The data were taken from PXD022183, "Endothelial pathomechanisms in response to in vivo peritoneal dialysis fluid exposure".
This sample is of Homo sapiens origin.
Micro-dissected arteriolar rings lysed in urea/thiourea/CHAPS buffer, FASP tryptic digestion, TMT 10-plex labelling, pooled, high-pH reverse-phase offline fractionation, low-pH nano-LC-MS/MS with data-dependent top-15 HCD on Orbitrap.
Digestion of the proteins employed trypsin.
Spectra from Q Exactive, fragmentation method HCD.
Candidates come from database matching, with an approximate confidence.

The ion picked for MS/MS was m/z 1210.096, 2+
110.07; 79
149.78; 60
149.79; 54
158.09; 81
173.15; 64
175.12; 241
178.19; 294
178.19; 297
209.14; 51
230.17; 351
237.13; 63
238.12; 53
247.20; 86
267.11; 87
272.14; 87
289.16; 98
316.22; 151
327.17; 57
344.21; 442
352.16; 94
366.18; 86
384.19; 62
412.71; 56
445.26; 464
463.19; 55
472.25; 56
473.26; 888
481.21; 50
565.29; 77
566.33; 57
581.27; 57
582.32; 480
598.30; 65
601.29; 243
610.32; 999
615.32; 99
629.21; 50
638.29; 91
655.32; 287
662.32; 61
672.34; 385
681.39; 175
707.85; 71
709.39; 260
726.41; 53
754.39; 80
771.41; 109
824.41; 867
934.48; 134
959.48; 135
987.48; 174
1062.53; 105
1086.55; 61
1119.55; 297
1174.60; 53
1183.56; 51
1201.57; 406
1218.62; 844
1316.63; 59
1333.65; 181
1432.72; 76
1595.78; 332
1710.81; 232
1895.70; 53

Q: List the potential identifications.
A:
1. (+229.16)-NEHVDYVDVGGAYVGPTQNR: 99%

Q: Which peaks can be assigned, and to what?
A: Imm-H 110.07, y(1)-NH3 158.09, y(1) 175.12, internal HV-CO 209.14, intact tag 230.17, internal HV 237.13, internal EH 267.11, y(2)-NH3 272.14, y(2) 289.16, a(1) 316.22, internal PTQ 327.17, b(1) 344.21, internal HVD 352.16, internal EHV 366.18, internal GPTQ 384.19, a(2) 445.26, b(2) 473.26, internal EHVD 481.21, a(3) 582.32, y(5)-NH3 598.30, b(3) 610.32, y(5) 615.32, y(6)-NH3 655.32, y(6) 672.34, a(4) 681.39, b(11) 2+ 707.85, b(4) 709.39, y(7)-NH3 754.39, y(7) 771.41, b(5) 824.41, y(8) 934.48, a(6) 959.48, b(6) 987.48, y(10) 1062.53, b(7) 1086.55, y(11) 1119.55, b(8)-H2O 1183.56, b(8) 1201.57, y(12) 1218.62, y(13)-NH3 1316.63, y(13) 1333.65, y(14) 1432.72, y(15) 1595.78, y(16) 1710.81

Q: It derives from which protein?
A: Amine oxidase [flavin-containing] A (MAOA, P21397), residues 57 to 76.

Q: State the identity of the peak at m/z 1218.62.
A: m/z 1218.62 is assigned as y(12), that is, the last 12 residues (VGGAYVGPTQNR), charge 1+.

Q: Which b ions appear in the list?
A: b1, b2, b3, b4, b5, b6, b7, b8 and b11.

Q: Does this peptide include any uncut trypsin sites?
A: No.